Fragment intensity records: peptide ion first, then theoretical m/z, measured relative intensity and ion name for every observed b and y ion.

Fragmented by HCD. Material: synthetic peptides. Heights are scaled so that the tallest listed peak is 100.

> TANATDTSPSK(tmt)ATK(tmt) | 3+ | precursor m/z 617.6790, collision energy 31
173.092|16.0 = b2
287.135|22.0 = b3
358.172|11.0 = b4
376.276|4.0 = y1
453.313|2.0 = y4²⁺
459.220|3.0 = b5
477.323|5.0 = y2
496.829|4.0 = y5²⁺
545.355|90.0 = y6²⁺
548.361|7.0 = y3
574.247|2.0 = b6
588.871|44.0 = y7²⁺
639.395|52.0 = y8²⁺
675.294|2.0 = b7
696.909|72.0 = y9²⁺
747.432|100.0 = y10²⁺
782.951|42.0 = y11²⁺
839.972|31.0 = y12²⁺
1089.703|1.0 = y6

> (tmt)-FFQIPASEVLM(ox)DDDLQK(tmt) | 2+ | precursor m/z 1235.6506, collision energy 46
376.276|19.0 = y1
377.239|100.0 = b1
504.334|9.0 = y2
524.307|69.0 = b2
617.418|11.0 = y3
652.366|65.0 = b3
732.445|4.0 = y4
765.450|10.0 = b4
847.472|2.0 = y5
962.499|2.0 = y6

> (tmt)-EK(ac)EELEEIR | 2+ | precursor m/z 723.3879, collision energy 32
175.119|52.0 = y1
288.203|100.0 = y2
330.190|1.0 = y5²⁺
359.213|20.0 = b1
394.205|4.0 = b4²⁺
394.711|4.0 = y6²⁺
417.246|18.0 = y3
450.747|2.0 = b5²⁺
515.269|1.0 = b6²⁺
529.318|11.0 = b2
546.288|2.0 = y4
658.361|15.0 = b3
659.372|23.0 = y5
787.404|24.0 = b4
788.415|34.0 = y6
900.488|11.0 = b5
917.457|3.0 = y7
1029.530|12.0 = b6
1087.563|4.0 = y8
1158.573|13.0 = b7

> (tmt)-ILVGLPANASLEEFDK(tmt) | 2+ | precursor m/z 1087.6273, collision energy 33
343.254|73.0 = b1
376.276|77.0 = y1
456.338|84.0 = b2
491.303|13.0 = y2
555.407|48.0 = b3
612.428|100.0 = b4
638.371|22.0 = y3
725.375|3.0 = y11²⁺
725.512|68.0 = b5
767.414|20.0 = y4
822.565|1.0 = b6
893.602|5.0 = b7
896.456|14.0 = y5
1007.645|5.0 = b8
1009.540|10.0 = y6
1096.572|16.0 = y7
1165.714|3.0 = b10
1167.609|11.0 = y8
1281.652|9.0 = y9
1352.690|5.0 = y10
1407.841|3.0 = b12
1449.742|64.0 = y11
1536.883|3.0 = b13
1562.826|5.0 = y12
1619.848|20.0 = y13
1718.916|8.0 = y14
1798.979|3.0 = b15
1832.000|6.0 = y15

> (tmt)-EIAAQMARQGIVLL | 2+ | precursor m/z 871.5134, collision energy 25
245.186|3.0 = y2
344.254|2.0 = y3
359.213|14.0 = b1
472.297|12.0 = b2
543.334|9.0 = b3
550.808|4.0 = b8²⁺
614.371|7.0 = b4
614.837|4.0 = b9²⁺
643.348|3.0 = b10²⁺
699.890|30.0 = b11²⁺
742.430|7.0 = b5
749.424|83.0 = b12²⁺
798.520|3.0 = y7
805.966|100.0 = b13²⁺
869.557|5.0 = y8
873.470|5.0 = b6
944.507|4.0 = b7
1000.597|3.0 = y9
1100.608|3.0 = b8
1128.656|4.0 = y10
1199.693|5.0 = y11
1228.667|2.0 = b9
1270.730|8.0 = y12
1383.814|8.0 = y13
1398.772|3.0 = b11
1497.841|1.0 = b12

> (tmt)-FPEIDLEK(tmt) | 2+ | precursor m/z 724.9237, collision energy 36
376.276|25.0 = y1
377.239|66.0 = b1
505.318|15.0 = y2
603.334|16.0 = b3
618.402|35.0 = y3
733.429|23.0 = y4
831.445|34.0 = b5
846.513|21.0 = y5
944.529|6.0 = b6
1072.609|100.0 = y7

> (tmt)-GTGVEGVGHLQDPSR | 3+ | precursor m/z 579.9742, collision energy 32
175.119|9.0 = y1
359.204|100.0 = y3
426.720|18.0 = y7²⁺
445.261|6.0 = b3
455.230|14.0 = y8²⁺
474.231|6.0 = y4
504.765|3.0 = y9²⁺
512.275|41.0 = b9²⁺
533.275|7.0 = y10²⁺
544.329|12.0 = b4
568.817|15.0 = b10²⁺
597.797|1.0 = y11²⁺
602.289|23.0 = y5
632.846|8.0 = b11²⁺
673.372|10.0 = b5
690.359|57.0 = b12²⁺
715.373|22.0 = y6
730.393|19.0 = b6
782.402|1.0 = b14²⁺
829.462|11.0 = b7
852.432|4.0 = y7
886.483|21.0 = b8
909.454|9.0 = y8
1065.544|2.0 = y10

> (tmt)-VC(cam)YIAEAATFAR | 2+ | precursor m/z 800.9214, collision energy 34
175.119|75.0 = y1
246.156|9.0 = y2
329.239|100.0 = b1
393.224|9.0 = y3
489.269|45.0 = b2
494.272|8.0 = y4
565.309|10.0 = y5
636.346|67.0 = y6
652.333|50.0 = b3
765.417|67.0 = b4
836.454|87.0 = b5
949.510|32.0 = y9
965.496|48.0 = b6
1036.533|26.0 = b7
1107.571|20.0 = b8
1112.573|26.0 = y10
1208.618|16.0 = b9
1272.604|63.0 = y11
1426.724|8.0 = b11

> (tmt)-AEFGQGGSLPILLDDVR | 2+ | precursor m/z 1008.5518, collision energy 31
175.119|21.0 = y1
274.187|100.0 = y2
301.207|15.0 = b1
389.214|21.0 = y3
430.250|25.0 = b2
504.241|5.0 = y4
577.318|11.0 = b3
617.325|4.0 = y5
634.340|7.0 = b4
730.409|3.0 = y6
762.398|15.0 = b5
876.441|4.0 = b7
940.546|17.0 = y8
963.473|12.0 = b8
1053.630|4.0 = y9
1076.557|21.0 = b9
1140.662|3.0 = y10
1197.684|5.0 = y11
1254.705|7.0 = y12
1286.694|4.0 = b11
1382.764|3.0 = y13
1399.778|5.0 = b12
1439.785|5.0 = y14

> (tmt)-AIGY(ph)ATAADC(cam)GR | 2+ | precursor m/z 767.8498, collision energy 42
175.119|30.0 = y1
232.140|10.0 = y2
301.207|79.0 = b1
392.171|100.0 = y3
414.291|24.0 = b2
471.313|20.0 = b3
507.198|7.0 = y4
561.208|3.0 = y10²⁺
578.235|7.0 = y5
649.272|6.0 = y6
714.343|14.0 = b4
750.320|4.0 = y7
785.380|6.0 = b5
821.357|4.0 = y8
886.427|4.0 = b6
957.464|4.0 = b7
1028.502|2.0 = b8
1121.408|5.0 = y10
1143.528|3.0 = b9
1234.492|2.0 = y11
1360.581|2.0 = b11

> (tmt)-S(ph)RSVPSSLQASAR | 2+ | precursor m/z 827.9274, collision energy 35
175.119|100.0 = y1
246.156|12.0 = y2
333.188|12.0 = y3
397.169|4.0 = b1
404.225|12.0 = y4
532.284|11.0 = y5
629.847|25.0 = y12²⁺
732.400|5.0 = y7
819.432|21.0 = y8
916.485|91.0 = y9
1015.553|23.0 = y10
1102.585|56.0 = y11